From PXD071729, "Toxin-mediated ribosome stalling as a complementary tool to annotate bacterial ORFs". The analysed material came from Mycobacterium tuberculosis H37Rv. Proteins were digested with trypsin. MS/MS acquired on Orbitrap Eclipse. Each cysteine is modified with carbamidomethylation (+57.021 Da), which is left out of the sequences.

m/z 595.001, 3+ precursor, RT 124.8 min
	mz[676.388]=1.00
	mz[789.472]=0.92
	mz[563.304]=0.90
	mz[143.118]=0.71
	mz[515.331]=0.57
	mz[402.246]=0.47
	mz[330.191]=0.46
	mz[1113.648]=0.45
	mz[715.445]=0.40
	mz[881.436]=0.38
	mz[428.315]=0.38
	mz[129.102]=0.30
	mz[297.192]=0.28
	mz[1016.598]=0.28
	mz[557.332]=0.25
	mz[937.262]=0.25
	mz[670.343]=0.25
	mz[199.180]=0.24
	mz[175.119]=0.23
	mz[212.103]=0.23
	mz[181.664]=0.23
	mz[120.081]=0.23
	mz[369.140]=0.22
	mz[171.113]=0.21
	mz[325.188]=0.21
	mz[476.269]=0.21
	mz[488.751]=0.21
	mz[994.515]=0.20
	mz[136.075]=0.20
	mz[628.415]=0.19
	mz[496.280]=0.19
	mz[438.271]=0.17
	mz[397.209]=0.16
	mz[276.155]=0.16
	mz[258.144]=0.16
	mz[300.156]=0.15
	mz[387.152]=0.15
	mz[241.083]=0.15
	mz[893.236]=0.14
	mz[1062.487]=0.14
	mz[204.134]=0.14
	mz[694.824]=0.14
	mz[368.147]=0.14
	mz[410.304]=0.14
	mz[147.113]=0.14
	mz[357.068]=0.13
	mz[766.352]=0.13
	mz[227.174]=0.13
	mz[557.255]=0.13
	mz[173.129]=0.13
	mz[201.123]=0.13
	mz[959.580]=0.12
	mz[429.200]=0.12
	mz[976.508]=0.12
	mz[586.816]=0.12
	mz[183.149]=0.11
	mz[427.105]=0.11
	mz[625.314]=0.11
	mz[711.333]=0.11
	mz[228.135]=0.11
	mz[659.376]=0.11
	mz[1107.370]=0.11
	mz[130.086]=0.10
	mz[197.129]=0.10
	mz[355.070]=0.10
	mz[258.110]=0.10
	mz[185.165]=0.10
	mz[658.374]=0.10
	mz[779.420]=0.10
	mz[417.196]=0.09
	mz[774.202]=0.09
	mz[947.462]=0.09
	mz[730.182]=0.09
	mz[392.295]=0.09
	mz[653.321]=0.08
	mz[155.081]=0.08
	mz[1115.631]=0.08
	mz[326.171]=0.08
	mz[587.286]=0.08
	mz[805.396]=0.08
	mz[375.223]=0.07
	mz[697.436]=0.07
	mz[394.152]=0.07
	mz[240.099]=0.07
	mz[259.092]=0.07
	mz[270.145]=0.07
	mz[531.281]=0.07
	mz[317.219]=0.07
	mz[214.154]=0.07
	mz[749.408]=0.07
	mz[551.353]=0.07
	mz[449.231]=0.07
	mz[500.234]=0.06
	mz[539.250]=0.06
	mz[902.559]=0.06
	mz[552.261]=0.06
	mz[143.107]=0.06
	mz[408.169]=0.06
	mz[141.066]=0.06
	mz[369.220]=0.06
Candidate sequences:
#1 GLEEQLPGGILLSTVEK (99%)
Calculated mass: 1781.9775 Da; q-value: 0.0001; Protein: NADH-quinone oxidoreductase subunit B (nuoB, P9WJH1); Position in protein: 2-18; Observed mass: 1781.981 Da
Peak identities: 676.388 (y6); 789.472 (y7); 563.304 (y5); 143.118 (a2); 1113.648 (y11); 881.436 (b9); 129.102 (y1-H2O); 1016.598 (y10); 557.332 (y11^2+); 670.343 (b6); 199.180 (internal-IL-CO); 212.103 (internal-PGG); 369.140 (internal-EEQ-H2O); 171.113 (b2); 325.188 (internal-LPGG); 476.269 (y4); 994.515 (b10); 438.271 (internal-PGGIL); 276.155 (y2); 258.144 (y2-H2O); 300.156 (b3); 387.152 (internal-EEQ); 241.083 (internal-EE-H2O); 147.113 (y1); 227.174 (internal-IL); 557.255 (b5); 173.129 (internal-LS-CO); 201.123 (internal-LS); 959.580 (y9); 429.200 (b4); 976.508 (b10-H2O); 228.135 (internal-GGI); 130.086 (y1-NH3); 258.110 (internal-EQ); 658.374 (y6-H2O); 417.196 (internal-STVE); 653.321 (b6-NH3); 155.081 (internal-PG); 375.223 (y3); 240.099 (internal-EQ-H2O); 259.092 (internal-EE); 551.353 (internal-PGGILL); 500.234 (internal-LEEQ); 539.250 (b5-H2O); 902.559 (y8)